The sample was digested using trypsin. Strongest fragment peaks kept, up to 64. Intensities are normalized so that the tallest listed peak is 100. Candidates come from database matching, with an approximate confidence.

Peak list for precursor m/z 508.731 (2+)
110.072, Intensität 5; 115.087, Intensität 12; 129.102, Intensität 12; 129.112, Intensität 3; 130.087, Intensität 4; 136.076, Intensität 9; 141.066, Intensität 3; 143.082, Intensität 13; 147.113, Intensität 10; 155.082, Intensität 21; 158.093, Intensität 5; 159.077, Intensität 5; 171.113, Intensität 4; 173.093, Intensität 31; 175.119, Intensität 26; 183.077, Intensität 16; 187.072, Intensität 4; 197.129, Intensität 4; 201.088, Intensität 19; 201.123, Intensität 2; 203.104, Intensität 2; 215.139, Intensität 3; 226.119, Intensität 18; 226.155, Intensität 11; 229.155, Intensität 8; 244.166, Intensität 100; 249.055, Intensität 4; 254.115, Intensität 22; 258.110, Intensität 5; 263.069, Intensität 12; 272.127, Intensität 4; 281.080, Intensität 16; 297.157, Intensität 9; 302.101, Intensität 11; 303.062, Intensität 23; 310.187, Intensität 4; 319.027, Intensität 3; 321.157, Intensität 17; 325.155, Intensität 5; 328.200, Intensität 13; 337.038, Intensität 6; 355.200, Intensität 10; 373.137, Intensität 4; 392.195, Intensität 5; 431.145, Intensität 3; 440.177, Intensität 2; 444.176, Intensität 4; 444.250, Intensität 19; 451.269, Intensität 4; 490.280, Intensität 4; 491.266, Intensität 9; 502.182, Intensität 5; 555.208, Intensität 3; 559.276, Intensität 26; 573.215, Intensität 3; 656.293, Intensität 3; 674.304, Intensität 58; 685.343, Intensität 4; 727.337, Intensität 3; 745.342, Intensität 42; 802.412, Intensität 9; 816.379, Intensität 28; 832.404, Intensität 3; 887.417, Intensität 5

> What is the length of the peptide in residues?
It has 10 residues.

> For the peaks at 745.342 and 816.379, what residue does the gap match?
The residue mass of alanine (A) is 71.037, which matches the gap of 71.037.

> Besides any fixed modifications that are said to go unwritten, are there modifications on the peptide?
The answer is no.

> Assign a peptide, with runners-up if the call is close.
{"EAAADDAEPK": 0.99}

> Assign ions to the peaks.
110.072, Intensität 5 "n/a"; 115.087, Intensität 12 "AA-CO internal"; 129.102, Intensität 12 "y1-H2O"; 129.112, Intensität 3 "n/a"; 130.087, Intensität 4 "y1-NH3"; 136.076, Intensität 9 "n/a"; 141.066, Intensität 3 "n/a"; 143.082, Intensität 13 "AA internal"; 147.113, Intensität 10 "y1"; 155.082, Intensität 21 "n/a"; 158.093, Intensität 5 "n/a"; 159.077, Intensität 5 "AD-CO internal"; 171.113, Intensität 4 "n/a"; 173.093, Intensität 31 "a2"; 175.119, Intensität 26 "n/a"; 183.077, Intensität 16 "b2-H2O"; 187.072, Intensität 4 "AD internal"; 197.129, Intensität 4 "n/a"; 201.088, Intensität 19 "b2"; 201.123, Intensität 2 "n/a"; 203.104, Intensität 2 "n/a"; 215.139, Intensität 3 "n/a"; 226.119, Intensität 18 "n/a"; 226.155, Intensität 11 "y2-H2O"; 229.155, Intensität 8 "n/a"; 244.166, Intensität 100 "y2"; 249.055, Intensität 4 "n/a"; 254.115, Intensität 22 "b3-H2O"; 258.110, Intensität 5 "AAD internal"; 263.069, Intensität 12 "n/a"; 272.127, Intensität 4 "b3"; 281.080, Intensität 16 "n/a"; 297.157, Intensität 9 "n/a"; 302.101, Intensität 11 "ADD internal"; 303.062, Intensität 23 "n/a"; 310.187, Intensität 4 "n/a"; 319.027, Intensität 3 "n/a"; 321.157, Intensität 17 "n/a"; 325.155, Intensität 5 "b4-H2O"; 328.200, Intensität 13 "n/a"; 337.038, Intensität 6 "n/a"; 355.200, Intensität 10 "y3-H2O"; 373.137, Intensität 4 "AADD internal"; 392.195, Intensität 5 "n/a"; 431.145, Intensität 3 "DDAE internal"; 440.177, Intensität 2 "b5-H2O"; 444.176, Intensität 4 "n/a"; 444.250, Intensität 19 "y4"; 451.269, Intensität 4 "n/a"; 490.280, Intensität 4 "n/a"; 491.266, Intensität 9 "n/a"; 502.182, Intensität 5 "n/a"; 555.208, Intensität 3 "b6-H2O"; 559.276, Intensität 26 "y5"; 573.215, Intensität 3 "b6"; 656.293, Intensität 3 "y6-H2O"; 674.304, Intensität 58 "y6"; 685.343, Intensität 4 "n/a"; 727.337, Intensität 3 "y7-H2O"; 745.342, Intensität 42 "y7"; 802.412, Intensität 9 "n/a"; 816.379, Intensität 28 "y8"; 832.404, Intensität 3 "n/a"; 887.417, Intensität 5 "y9"

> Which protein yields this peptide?
Protein penguin (peng, O61345), residues 605 to 614.

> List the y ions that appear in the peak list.
y1, y2, y4, y5, y6, y7, y8 and y9.

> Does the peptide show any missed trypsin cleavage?
Count: 0.

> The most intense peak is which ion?
Identity of m/z 244.166: y2 - the last 2 residues (PK), charge 1+.